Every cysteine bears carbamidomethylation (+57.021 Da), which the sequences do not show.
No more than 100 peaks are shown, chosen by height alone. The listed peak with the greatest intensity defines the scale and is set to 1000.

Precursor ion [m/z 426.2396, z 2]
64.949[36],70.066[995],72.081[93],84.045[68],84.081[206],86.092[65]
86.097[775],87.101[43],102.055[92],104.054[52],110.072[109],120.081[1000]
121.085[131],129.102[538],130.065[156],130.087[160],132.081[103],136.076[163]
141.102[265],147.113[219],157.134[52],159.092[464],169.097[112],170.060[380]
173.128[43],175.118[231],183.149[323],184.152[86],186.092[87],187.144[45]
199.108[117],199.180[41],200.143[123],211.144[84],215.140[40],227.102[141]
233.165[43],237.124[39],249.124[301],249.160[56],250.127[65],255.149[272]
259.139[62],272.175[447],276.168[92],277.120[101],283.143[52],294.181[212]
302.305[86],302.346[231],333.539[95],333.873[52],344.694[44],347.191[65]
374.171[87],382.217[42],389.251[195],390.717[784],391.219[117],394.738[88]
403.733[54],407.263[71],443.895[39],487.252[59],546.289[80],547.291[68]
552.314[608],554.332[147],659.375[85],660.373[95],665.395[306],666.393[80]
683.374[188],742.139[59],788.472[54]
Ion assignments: 147.113 is y1; 294.181 is y2; 407.263 is y3; 554.332 is y4; 683.374 is y5; 390.717 is y6^2+; 169.097 is b2; 129.102 is y1-H2O; 130.087 is y1-NH3; 276.168 is y2-H2O; 389.251 is y3-H2O; 141.102 is a2; 70.066 is Imm-P; 84.045 is Imm-E-H2O; 84.081 is Imm-K-NH3; 86.097 is Imm-L/I; 102.055 is Imm-E; 120.081 is Imm-F; 87.101 is Imm-L/I M+1; 121.085 is Imm-F M+1; 391.219 is y6^2+ M+1
Suggested sequence: APEFLFK
Estimated probability: 0.90
Alternative assignments: none
Modified residues: none; Calculated monoisotopic mass: 850.4589 Da; Error: +6.8 ppm; Explained intensity: 48%; Backbone bonds with an ion: 6 of 6; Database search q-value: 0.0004; Measured neutral mass: 850.465 Da; Residues whose order the peaks leave open: none
Apparently also in the isolation window: FEPIKIEIER [z=3] - 175.118 is y1; 277.120 is b2; 374.171 is b3; 487.252 is b4; 546.289 is y4; 659.375 is y5

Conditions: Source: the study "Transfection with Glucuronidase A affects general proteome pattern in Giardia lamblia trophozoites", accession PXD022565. This sample is of Giardia duodenalis assemblage B origin. Experimental condition: strain: WBC6; material: trophozoites; genotype: wild type (untransfected); medium: modified TYI-S-33. enzyme=trypsin. Acquisition details: instrument Q Exactive HF, fragmentation HCD.